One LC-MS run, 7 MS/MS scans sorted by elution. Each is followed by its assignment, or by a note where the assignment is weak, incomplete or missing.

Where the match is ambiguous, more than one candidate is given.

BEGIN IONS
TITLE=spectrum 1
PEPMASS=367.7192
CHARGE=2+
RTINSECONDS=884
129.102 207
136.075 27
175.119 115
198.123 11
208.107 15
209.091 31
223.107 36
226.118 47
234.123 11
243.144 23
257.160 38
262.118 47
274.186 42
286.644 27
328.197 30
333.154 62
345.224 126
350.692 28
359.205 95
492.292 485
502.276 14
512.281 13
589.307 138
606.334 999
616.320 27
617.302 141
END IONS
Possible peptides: no confident match

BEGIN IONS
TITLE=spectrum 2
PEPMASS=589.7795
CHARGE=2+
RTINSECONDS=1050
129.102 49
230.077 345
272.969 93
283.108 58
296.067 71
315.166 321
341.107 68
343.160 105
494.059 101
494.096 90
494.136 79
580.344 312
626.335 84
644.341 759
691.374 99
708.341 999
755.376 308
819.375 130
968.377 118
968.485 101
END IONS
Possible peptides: {"GGDIQPGM[Oxidation]LM[Oxidation]K": "favoured"}
Annotation: y6 at 708.341, b3 at 230.077, b4 at 343.160, y1-18 at 129.102, y6-64 at 644.341, y7-17 at 819.375, a4 at 315.166

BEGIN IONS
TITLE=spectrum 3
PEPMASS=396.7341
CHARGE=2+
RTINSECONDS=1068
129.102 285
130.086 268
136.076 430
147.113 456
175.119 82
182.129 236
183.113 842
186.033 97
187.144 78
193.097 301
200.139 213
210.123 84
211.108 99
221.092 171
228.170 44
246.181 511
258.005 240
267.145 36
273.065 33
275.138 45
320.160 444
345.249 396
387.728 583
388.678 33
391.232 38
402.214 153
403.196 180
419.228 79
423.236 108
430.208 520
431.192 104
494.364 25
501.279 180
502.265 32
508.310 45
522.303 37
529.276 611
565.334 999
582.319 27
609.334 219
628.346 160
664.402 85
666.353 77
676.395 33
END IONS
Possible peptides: {"QVGYVVK": "secure"}
Annotation: y1 at 147.113, y2 at 246.181, y3 at 345.249, y4 at 508.310, y5 at 565.334, y6 at 664.402, y1-18 at 129.102, y1-17 at 130.086, y2-18 at 228.170, b2-18 at 210.123, b2-17 at 211.108, b3-18 at 267.145, b4-18 at 430.208, b4-17 at 431.192, b5-18 at 529.276, b6-18 at 628.346, a2 at 200.139, precursor-18(2+) at 387.728, internal GY-28 at 193.097, internal GY at 221.092, internal VGY at 320.160, internal VGYV at 419.228, imm. Y at 136.076

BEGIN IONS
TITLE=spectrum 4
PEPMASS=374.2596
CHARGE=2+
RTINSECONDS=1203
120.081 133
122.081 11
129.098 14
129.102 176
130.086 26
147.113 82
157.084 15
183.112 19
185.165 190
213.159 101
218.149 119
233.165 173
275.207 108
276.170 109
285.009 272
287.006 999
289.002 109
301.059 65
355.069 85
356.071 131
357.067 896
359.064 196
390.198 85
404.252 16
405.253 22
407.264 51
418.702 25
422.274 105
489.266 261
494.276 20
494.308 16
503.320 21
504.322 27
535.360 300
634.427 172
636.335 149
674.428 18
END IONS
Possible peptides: unassigned

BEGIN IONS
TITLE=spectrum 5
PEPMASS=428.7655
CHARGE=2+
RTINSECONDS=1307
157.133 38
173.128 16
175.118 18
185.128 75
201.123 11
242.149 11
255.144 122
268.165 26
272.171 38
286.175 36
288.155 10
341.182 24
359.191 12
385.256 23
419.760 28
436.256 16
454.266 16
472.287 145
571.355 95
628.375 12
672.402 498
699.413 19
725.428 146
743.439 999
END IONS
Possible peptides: {"ISALPSIR": "uncertain"}
Annotation: y1 at 175.118, y4 at 472.287, y7 at 743.439, b2 at 201.123, y7-18 at 725.428, a2 at 173.128, precursor-18(2+) at 419.760, internal AL-28 at 157.133, internal AL at 185.128

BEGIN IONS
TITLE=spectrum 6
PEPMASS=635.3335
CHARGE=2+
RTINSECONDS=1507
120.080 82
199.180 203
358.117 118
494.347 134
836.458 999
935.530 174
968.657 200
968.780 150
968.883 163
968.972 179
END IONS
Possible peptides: {"GGGYVSQLYAVR": "uncertain"}
Annotation: y7 at 836.458, y8 at 935.530

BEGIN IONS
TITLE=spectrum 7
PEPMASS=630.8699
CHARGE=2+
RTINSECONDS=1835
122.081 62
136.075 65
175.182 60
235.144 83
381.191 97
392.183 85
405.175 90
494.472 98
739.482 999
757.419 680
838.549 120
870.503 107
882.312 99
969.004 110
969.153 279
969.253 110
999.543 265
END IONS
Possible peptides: {"ASTYVPILQIR": "uncertain"}
Annotation: y6 at 739.482, y7 at 838.549, b4-18 at 405.175, imm. Y at 136.075
Probably mixed in: VYELPDLISGR (2+, m/z 631.34): b3 at 392.183, y7 at 757.419, y8 at 870.503, y9 at 999.543

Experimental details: Taxon: Spironucleus salmonicida. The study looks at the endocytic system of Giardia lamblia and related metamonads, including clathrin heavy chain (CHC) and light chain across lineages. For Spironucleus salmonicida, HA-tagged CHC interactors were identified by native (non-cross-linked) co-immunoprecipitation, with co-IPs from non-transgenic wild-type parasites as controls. Experimental condition: extract: native anti-HA co-immunoprecipitation eluate. Digestion of the proteins employed trypsin. The measurements were made on Orbitrap Fusion Lumos.